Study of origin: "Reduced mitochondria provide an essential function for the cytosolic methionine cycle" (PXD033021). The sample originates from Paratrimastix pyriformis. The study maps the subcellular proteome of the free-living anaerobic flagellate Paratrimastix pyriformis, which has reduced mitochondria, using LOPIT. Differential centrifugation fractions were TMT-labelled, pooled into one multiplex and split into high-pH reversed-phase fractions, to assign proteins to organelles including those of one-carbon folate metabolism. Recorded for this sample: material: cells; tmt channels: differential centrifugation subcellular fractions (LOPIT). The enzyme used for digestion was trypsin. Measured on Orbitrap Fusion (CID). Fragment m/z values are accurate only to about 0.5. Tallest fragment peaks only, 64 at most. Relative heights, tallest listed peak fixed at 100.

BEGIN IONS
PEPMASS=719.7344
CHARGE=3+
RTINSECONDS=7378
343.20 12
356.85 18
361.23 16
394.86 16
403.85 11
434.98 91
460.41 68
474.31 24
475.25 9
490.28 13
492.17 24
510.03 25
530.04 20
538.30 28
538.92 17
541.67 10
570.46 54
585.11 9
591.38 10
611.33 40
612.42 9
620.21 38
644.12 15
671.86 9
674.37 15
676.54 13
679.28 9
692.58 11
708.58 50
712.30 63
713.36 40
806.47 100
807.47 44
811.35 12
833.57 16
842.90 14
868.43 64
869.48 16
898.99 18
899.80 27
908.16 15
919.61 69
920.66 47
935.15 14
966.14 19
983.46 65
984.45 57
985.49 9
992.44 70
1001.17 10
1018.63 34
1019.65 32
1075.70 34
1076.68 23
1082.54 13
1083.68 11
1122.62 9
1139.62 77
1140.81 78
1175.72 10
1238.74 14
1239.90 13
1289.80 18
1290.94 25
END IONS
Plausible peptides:
1. [TMT6plex]-IFTTNLVGVDGVTHIADR (confidence 0.99)
Mods: a TMT 6/10/11-plex tag on the N-terminus; Molecular formula: C93[13C]4H158N25[15N]O29; Error: +1.0 ppm; Explained intensity: 66%; Bonds covered: 15 of 17; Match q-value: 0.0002; From protein: Hydroxylamine reductase (PAPYR_324, A0ABQ8UZS3); Protein positions: 329-346; Organism: Paratrimastix pyriformis; Precursor neutral mass: 2156.181 Da
Marked peaks:
m/z 361.23: y3
m/z 474.31: y4
m/z 611.33: y5
m/z 712.30: y6
m/z 356.85: y6^2
m/z 811.35: y7
m/z 868.43: y8
m/z 434.98: y8^2
m/z 983.46: y9
m/z 492.17: y9^2
m/z 1082.54: y10
m/z 541.67: y10^2
m/z 1139.62: y11
m/z 570.46: y11^2
m/z 1238.74: y12
m/z 620.21: y12^2
m/z 676.54: y13^2
m/z 908.16: y17^2
m/z 490.28: b2
m/z 591.38: b3
m/z 806.47: b5
m/z 919.61: b6
m/z 1018.63: b7
m/z 1075.70: b8
m/z 1289.80: b10
m/z 992.44: b17^2
m/z 833.57: b14-H2O^2
m/z 343.20: b1 or y3-H2O
m/z 674.37: b4-H2O or b11^2
m/z 898.99: b15^2 or y17-H2O^2
m/z 475.25: y4 isotope
m/z 612.42: y5 isotope
m/z 807.47: b5 isotope
m/z 869.48: y8 isotope
m/z 920.66: b6 isotope
m/z 1076.68: b8 isotope
m/z 1083.68: y10 isotope
m/z 1239.90: y12 isotope